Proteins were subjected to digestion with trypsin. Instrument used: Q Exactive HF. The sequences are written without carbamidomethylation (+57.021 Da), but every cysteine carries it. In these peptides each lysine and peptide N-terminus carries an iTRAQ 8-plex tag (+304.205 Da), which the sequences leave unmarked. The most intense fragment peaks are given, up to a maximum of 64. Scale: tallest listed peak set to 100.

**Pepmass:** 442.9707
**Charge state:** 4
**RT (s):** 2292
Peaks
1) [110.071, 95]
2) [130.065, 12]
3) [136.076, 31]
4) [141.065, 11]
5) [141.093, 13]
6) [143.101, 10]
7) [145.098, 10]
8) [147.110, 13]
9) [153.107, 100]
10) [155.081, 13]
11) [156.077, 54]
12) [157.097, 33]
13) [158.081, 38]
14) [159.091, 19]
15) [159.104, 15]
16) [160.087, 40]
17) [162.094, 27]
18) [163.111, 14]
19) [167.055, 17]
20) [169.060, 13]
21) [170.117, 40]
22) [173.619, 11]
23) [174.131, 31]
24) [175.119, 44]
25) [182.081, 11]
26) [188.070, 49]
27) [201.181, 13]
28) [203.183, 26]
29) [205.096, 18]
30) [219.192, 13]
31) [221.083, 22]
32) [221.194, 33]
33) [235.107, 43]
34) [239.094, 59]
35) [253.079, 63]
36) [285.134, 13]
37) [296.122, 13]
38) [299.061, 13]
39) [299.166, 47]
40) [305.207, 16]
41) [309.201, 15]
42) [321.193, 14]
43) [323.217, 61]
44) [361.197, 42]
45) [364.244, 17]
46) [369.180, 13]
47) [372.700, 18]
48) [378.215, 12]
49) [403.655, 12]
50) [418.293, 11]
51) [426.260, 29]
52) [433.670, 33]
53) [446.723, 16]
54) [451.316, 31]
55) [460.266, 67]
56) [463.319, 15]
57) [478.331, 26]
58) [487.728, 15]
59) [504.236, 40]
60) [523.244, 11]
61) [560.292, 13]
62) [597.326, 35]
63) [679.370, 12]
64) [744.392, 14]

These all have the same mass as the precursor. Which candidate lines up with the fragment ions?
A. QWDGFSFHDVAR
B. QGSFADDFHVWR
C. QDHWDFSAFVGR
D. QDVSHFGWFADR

QGSFADDFHVWR, option B.

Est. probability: 99%
Identified fragments:
mz,ion
110.071,Imm-H
460.266,y3
299.166,y4²⁺
175.119,y1
361.197,y2
597.326,y4
159.091,Imm-W
372.700,y5²⁺
487.728,y7²⁺
744.392,y5
560.292,b3-NH3
523.244,y8²⁺